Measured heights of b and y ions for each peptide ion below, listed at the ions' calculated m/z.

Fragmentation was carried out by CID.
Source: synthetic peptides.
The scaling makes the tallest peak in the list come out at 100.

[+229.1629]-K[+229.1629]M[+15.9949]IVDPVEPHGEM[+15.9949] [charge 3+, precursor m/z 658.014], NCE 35
294.218 1 b1^2
352.117 4 y3
424.277 3 b3^2
473.812 4 b4^2
489.176 3 y4
531.325 100 b5^2
579.852 3 b6^2
586.229 36 y5
587.428 16 b1
629.386 14 b7^2
693.307 4 y12^2
693.907 99 b8^2
715.272 1 y6
742.433 3 b9^2
810.963 17 b10^2
839.474 4 b11^2
847.548 5 b3
911.393 22 y8
1061.643 4 b5

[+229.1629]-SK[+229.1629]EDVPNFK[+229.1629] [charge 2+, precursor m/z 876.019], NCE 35
317.202 17 b1
376.276 6 y1
417.258 21 y5^2
459.768 4 b4^2
523.344 7 y2
614.851 3 b7^2
637.387 46 y3
674.460 7 b2
688.385 2 b8^2
717.922 7 y8^2
734.440 55 y4
803.503 8 b3
833.508 72 y5
918.530 100 b4
948.535 5 y6
1017.598 32 b5
1077.578 4 y7
1114.651 1 b6
1228.694 5 b7
1375.762 6 b8
1434.836 1 y8

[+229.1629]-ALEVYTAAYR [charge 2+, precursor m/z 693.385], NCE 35
301.207 49 b1
338.182 4 y2
409.219 4 y3
414.291 36 b2
480.257 39 y4
543.334 100 b3
581.304 18 y5
642.402 74 b4
744.367 49 y6
805.466 44 b5
843.436 94 y7
906.513 34 b6
972.479 60 y8
977.551 28 b7
1048.588 67 b8
1085.563 64 y9
1211.651 24 b9

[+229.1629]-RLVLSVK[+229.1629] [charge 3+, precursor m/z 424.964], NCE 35
188.642 1 y1^2
193.639 5 b1^2
238.176 7 y2^2
250.181 8 b2^2
299.716 11 b3^2
356.258 9 b4^2
376.276 100 y1
386.271 12 b1
399.774 23 b5^2
449.308 14 b6^2
475.344 25 y2
499.355 3 b2
562.376 56 y3
598.424 5 b3
675.460 15 y4
711.508 6 b4
774.529 3 y5
798.540 5 b5
887.613 2 y6
897.608 3 b6

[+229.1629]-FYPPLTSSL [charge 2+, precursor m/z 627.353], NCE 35
219.134 12 y2
306.166 17 y3
377.239 4 b1
407.214 42 y4
540.302 79 b2
714.403 71 y7
847.492 100 b5
877.467 4 y8
948.539 67 b6
1035.571 33 b7

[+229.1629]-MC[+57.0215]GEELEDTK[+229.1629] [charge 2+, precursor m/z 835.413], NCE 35
361.211 10 b1
376.276 10 y1
477.323 100 y2
521.241 9 b2
575.295 1 y8^2
578.263 4 b3
592.350 18 y3
707.305 27 b4
721.393 13 y4
836.348 1 b5
949.432 13 b6
963.520 13 y6
1078.475 19 b7
1092.562 3 y7
1149.584 12 y8
1193.502 93 b8
1294.549 6 b9
1309.614 13 y9

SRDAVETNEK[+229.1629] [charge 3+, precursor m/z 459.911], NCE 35
244.140 12 b2
253.163 4 y2^2
265.140 4 b5^2
310.184 18 y3^2
329.661 14 b6^2
359.167 9 b3
360.708 31 y4^2
376.276 100 y1
380.185 28 b7^2
425.229 15 y5^2
430.204 13 b4
437.207 45 b8^2
474.764 3 y6^2
501.728 91 b9^2
505.318 49 y2
510.282 1 y7^2
529.273 35 b5
567.796 3 y8^2
619.361 13 y3
658.315 60 b6
720.409 3 y4
759.363 16 b7
873.406 3 b8

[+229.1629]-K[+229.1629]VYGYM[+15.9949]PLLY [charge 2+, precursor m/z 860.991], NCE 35
295.165 2 y2
505.302 11 y4
535.326 5 b5^2
587.428 3 b1
608.844 30 b6^2
652.337 1 y5
657.370 4 b7^2
686.497 3 b2
713.912 91 b8^2
770.454 100 b9^2
849.560 2 b3
906.581 1 b4
1035.486 1 y8
1069.645 9 b5
1216.680 29 b6

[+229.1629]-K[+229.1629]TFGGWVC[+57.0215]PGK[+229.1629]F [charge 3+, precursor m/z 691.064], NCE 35
294.218 1 b1^2
339.213 7 y4^2
344.742 2 b2^2
418.276 4 b3^2
419.228 9 y5^2
446.786 3 b4^2
475.297 12 b5^2
523.344 6 y2
568.337 100 b6^2
580.366 13 y3
587.428 4 b1
617.871 98 b7^2
677.418 83 y4
697.886 7 b8^2
774.924 2 b10^2
835.544 1 b3
837.449 47 y5
892.566 2 b4
936.517 11 y6
949.587 8 b5
953.552 2 b11^2
1135.666 8 b6
1179.618 1 y8
1234.735 11 b7
1236.640 3 y9
1394.766 4 b8

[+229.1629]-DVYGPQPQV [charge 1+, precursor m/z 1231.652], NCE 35
343.198 1 y3
345.197 3 b1
444.266 13 b2
568.309 3 y5
607.329 37 b3
625.330 6 y6
664.350 30 b4
761.403 6 b5
788.394 9 y7
887.462 5 y8
889.462 100 b6
986.514 3 b7
1114.573 38 b8

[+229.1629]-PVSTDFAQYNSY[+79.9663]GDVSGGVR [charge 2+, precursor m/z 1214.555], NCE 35
388.230 3 y4
426.291 14 b2
475.262 9 y5
513.323 8 b3
574.331 55 y6
614.371 7 b4
689.358 4 y7
729.398 100 b5
741.306 1 y13^2
746.379 8 y8
876.466 24 b6
947.504 26 b7
958.397 1 y17^2
989.409 5 y9
1001.913 2 y18^2
1051.447 1 y19^2
1075.562 36 b8
1076.441 30 y10
1190.484 18 y11
1238.625 17 b9
1352.668 17 b10
1353.547 30 y12
1439.700 4 b11
1552.643 17 y14
1682.730 10 b12
1699.711 60 y15
1739.752 4 b13
1814.738 7 y16
1854.778 28 b14
1915.786 5 y17
1953.847 6 b15

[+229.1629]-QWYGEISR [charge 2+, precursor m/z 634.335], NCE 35
262.151 3 y2
358.229 42 b1
375.235 44 y3
504.278 3 y4
544.308 24 b2
561.299 21 y5
707.371 30 b3
724.362 29 y6
764.393 12 b4
893.435 100 b5
910.442 64 y7
1006.520 31 b6
1093.552 29 b7

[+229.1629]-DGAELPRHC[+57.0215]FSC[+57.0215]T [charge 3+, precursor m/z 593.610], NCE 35
280.096 12 y2
345.197 29 b1
367.128 8 y3
402.219 2 b2
473.256 10 b3
484.772 16 b7^2
514.197 8 y4
532.724 11 y8^2
553.301 79 b8^2
602.298 42 b4
633.317 32 b9^2
653.787 2 y10^2
674.227 9 y5
689.306 3 y11^2
706.851 100 b10^2
715.382 16 b5
717.816 31 y12^2
750.367 96 b11^2
811.286 16 y6
812.435 13 b6
830.382 30 b12^2
967.387 3 y7
968.536 2 b7
1064.440 7 y8